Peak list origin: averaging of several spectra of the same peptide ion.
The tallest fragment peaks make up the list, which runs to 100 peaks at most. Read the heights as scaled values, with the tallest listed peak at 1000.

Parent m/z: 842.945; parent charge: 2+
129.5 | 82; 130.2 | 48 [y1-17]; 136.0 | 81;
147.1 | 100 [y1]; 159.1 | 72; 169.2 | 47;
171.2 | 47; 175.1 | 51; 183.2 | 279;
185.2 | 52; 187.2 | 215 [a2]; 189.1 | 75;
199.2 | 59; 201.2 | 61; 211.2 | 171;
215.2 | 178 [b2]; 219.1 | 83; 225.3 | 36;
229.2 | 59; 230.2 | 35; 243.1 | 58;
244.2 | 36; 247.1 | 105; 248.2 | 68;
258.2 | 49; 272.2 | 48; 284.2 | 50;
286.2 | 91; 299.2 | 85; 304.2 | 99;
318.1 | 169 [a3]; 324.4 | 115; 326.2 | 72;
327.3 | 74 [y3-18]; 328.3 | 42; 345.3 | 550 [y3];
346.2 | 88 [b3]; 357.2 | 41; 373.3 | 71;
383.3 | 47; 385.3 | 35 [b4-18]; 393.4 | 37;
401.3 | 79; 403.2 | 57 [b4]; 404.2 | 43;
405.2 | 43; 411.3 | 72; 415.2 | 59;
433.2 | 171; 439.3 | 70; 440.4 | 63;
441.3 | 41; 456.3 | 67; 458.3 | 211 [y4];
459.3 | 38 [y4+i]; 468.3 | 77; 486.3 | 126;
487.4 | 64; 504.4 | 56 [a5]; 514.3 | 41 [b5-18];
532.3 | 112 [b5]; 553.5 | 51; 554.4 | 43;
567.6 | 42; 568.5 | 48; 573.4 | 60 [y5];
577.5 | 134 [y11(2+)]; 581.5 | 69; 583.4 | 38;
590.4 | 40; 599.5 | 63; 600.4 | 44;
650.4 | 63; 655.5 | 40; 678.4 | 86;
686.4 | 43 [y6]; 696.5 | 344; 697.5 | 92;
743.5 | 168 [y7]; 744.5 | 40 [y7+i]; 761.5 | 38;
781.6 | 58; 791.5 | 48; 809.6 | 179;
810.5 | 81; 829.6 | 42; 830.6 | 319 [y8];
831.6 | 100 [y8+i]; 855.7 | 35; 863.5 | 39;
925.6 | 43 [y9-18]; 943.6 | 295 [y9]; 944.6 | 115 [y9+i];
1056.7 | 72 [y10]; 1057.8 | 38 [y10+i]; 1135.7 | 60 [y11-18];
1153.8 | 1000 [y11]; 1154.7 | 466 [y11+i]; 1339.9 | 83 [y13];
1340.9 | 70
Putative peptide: VDMGEPILSGLDIPTK (99%)
Calculated mass: 1683.8753 Da | Matched intensity: 50% | Backbone bonds with an ion: 13 of 15 | Residues the ladder does not order: V1-D2, P14-T15

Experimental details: Species sampled: Zea mays. Acquired with HCD fragmentation. Expect fragment mass errors of up to 0.5 m/z.